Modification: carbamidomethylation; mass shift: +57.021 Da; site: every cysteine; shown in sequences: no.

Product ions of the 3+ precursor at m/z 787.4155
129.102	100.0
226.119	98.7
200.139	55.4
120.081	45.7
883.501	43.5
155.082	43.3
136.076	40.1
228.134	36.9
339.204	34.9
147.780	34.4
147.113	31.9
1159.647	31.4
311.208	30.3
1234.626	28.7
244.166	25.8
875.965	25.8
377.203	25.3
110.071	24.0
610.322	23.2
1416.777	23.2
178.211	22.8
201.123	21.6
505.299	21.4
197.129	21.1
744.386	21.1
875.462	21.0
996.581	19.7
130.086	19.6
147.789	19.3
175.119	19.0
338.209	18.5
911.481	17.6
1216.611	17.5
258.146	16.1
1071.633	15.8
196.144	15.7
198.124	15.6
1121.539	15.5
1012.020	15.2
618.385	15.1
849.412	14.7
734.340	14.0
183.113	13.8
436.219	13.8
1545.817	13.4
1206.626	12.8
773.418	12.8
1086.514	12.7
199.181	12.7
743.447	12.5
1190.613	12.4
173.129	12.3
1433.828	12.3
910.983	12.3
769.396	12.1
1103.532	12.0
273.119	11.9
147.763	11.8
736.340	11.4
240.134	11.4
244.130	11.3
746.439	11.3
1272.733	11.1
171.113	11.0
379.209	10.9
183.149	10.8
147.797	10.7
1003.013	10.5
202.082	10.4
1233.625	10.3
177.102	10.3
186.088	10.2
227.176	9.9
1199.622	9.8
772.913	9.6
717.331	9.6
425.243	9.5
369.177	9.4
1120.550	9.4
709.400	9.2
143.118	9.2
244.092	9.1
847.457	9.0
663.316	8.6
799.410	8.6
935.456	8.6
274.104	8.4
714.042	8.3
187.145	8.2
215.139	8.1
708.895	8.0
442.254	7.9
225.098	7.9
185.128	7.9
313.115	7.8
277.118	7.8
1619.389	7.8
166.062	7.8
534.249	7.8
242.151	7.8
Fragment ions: 147.113 y1+ +K, 377.203 y3+ +TE, 505.299 y4+ +K, 618.385 y5+ +I, 746.439 y6+ +Q, 883.501 y7+ +H, 442.254 y7++, 996.581 y8+ +I, 1159.647 y9+ +Y, 1272.733 y10+ +I, 1416.777 y12+ +GS, 708.895 y12++, 1545.817 y13+ +E, 773.418 y13++, 875.462 y15++ +GF, 910.983 y16++ +A, 338.209 b3+ +[Gln->pyro-Glu]-QII, 425.243 b4+ +S, 610.322 b6+ +NA, 129.102 y1-H2O+, 130.086 y1-NH3+, 258.146 y2-H2O+, 1003.013 y18-NH3++, 197.129 a2+, 273.119 internal-SNA, 274.104 internal-EGS, 379.209 internal-IHQ, 110.071 immonium H, 120.081 immonium F, 136.076 immonium Y, 709.400 y12++ M+1, 875.965 y15++ M+1, 911.481 y16++ M+1
Best hit: [Gln->pyro-Glu]-QIISNAGFEGSIYIHQIKTEK with an M+1 precursor
ID confidence: highly likely, 90%
Competing matches: none in contention
Theoretical neutral mass: 2358.2220 Da
Bonds covered: 15 of 20
Precursor neutral mass: 2359.225 Da (M+1 peak)

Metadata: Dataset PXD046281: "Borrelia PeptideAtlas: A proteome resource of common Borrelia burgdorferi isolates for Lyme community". The sample material stems from Borreliella burgdorferi. Sample details: run type: fraction series; strain: B31-5A4; extract: total proteome, high pH reversed-phase fractionation; fraction: fraction 8.